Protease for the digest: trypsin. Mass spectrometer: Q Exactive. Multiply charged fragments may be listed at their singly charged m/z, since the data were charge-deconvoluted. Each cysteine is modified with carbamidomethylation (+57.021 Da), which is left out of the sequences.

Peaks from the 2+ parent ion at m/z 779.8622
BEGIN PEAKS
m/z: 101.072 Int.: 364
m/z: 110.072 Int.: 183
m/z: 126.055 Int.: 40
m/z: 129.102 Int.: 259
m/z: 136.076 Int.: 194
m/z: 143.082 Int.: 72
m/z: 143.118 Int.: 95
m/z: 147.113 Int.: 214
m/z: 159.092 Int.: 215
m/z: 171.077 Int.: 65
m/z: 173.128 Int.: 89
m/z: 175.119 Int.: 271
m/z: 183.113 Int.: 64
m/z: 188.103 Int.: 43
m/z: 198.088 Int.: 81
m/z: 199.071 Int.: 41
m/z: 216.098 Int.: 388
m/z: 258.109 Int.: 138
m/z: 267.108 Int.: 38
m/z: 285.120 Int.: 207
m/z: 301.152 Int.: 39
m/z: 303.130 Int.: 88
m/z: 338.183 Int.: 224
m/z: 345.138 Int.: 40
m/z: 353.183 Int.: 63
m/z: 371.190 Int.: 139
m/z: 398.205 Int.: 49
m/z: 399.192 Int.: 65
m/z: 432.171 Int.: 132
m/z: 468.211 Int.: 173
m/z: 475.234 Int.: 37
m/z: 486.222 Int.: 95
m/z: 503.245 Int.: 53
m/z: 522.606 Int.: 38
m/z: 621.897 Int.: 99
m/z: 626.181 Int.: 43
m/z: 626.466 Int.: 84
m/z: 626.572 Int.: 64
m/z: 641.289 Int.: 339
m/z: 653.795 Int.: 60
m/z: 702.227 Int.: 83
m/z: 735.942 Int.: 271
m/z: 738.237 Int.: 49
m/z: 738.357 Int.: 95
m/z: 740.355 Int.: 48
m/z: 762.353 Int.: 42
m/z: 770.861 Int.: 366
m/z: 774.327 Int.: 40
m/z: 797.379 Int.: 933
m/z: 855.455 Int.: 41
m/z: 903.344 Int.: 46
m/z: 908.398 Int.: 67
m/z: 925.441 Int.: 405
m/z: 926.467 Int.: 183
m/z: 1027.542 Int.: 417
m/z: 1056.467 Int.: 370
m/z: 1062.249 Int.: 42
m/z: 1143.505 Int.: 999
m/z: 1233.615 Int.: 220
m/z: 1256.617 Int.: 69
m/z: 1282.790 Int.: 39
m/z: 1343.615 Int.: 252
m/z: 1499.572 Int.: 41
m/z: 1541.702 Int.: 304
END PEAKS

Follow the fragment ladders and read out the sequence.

Charge 2+ and m/z 779.8622 put the neutral mass of the precursor at 1557.710 Da.

The y series goes from the C-terminus, and its starting value is water plus a proton (19.018):
y1 175.119: +156.101 = R
y2 338.183: +163.064 = Y
y(n) 641.289: +303.106 = a gap, left open
y(n) 740.355: +99.066 = V
y(n) 797.379: +57.024 = G
y(n) 925.441: +128.062 = Q
y(n) 1056.467: +131.026 = M
y(n) 1143.505: +87.038 = S
y(n) 1343.615: +200.110 = perhaps L/I + S, or T + V (order unknown)
Intact peptide (MH+) less the final y ion: 215.10 = perhaps N + T, or Q + S (order unknown)

b ladder from the N-terminus, baseline proton = 1.007:
b2 216.098: +215.091 = perhaps N + T, or Q + S (order unknown)
b3 303.130: +87.032 = S
b5 503.245: +200.115 = perhaps L/I + S, or T + V (order unknown)
b7 762.353: +259.108 = perhaps C(+57.02) + V, or M + Q (order unknown)

The complement of y 1143.505 lies 113.09 from b 303.130: L/I

Result: [215.091 Da]SLSMQGV[303.106 Da]YR, incomplete where a mass is shown. Read L as L or I.

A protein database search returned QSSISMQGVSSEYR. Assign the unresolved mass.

215.091 Da is QS, whose residues add up to 215.091.
303.106 Da is SSE, whose residues add up to 303.107.
Peptide mass: 1557.709 Da (calculated).

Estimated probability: 99%
Peak identities:
ion	m/z
y1	175.119
y2	338.183
y5	641.289
y6	740.355
y7	797.379
y7^2	399.192
y8	925.441
y9	1056.467
y10	1143.505
y12	1343.615
b2	216.098
b3	303.130
b5	503.245
b7	762.353
y8-NH3	908.398
b2-H2O	198.088
b2-NH3	199.071
b3-H2O	285.120
b4-H2O	398.205
b5-NH3	486.222
a1	101.072
a2	188.103
parent-H2O^2	770.861
Y immonium	136.076